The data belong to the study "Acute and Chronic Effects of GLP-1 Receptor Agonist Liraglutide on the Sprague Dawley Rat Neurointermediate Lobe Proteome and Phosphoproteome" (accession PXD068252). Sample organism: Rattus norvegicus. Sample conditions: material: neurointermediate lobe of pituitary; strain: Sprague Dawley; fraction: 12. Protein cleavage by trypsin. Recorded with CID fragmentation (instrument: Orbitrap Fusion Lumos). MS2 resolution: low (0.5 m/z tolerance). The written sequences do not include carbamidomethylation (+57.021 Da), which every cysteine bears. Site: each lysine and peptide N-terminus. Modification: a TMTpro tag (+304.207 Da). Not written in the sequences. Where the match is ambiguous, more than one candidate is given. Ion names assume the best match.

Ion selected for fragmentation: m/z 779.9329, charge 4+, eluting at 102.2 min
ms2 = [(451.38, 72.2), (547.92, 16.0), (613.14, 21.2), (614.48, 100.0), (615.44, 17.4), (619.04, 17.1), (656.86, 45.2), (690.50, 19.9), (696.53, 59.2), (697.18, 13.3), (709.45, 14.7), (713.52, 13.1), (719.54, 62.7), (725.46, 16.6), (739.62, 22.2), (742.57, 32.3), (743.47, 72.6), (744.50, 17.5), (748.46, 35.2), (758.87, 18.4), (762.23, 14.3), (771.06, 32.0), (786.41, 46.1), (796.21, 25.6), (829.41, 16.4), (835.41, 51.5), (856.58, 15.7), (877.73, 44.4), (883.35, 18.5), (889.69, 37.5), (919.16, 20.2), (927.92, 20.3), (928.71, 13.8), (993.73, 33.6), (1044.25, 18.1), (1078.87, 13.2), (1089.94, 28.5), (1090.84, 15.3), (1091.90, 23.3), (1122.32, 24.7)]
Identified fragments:
451.38,y1 +K
614.48,y2 +Y
743.47,y3 +E
856.58,y4 +L
547.92,b4++
739.62,b8++
796.21,b9++ +L
877.73,b10++ +Y
927.92,b11++ +T
993.73,b12++ +M
1044.25,b13++ +T
725.46,y3-H2O
919.16,b11-H2O++
1078.87,b14-H2O++
1122.32,b15-H2O++
709.45,a1
615.44,y2 isotope
744.50,y3 isotope
Peptide: KEIDPGTQLYTMTSSLEYK
Assignment confidence: confident
PTMs: only the fixed ones
Calculated mass: 3115.6933 Da
Error: +3.0 ppm
Cleavages seen: 11 of 18
Precursor neutral mass: 3115.702 Da
Order not fixed by the main ion series: K1-D4, P5-Q8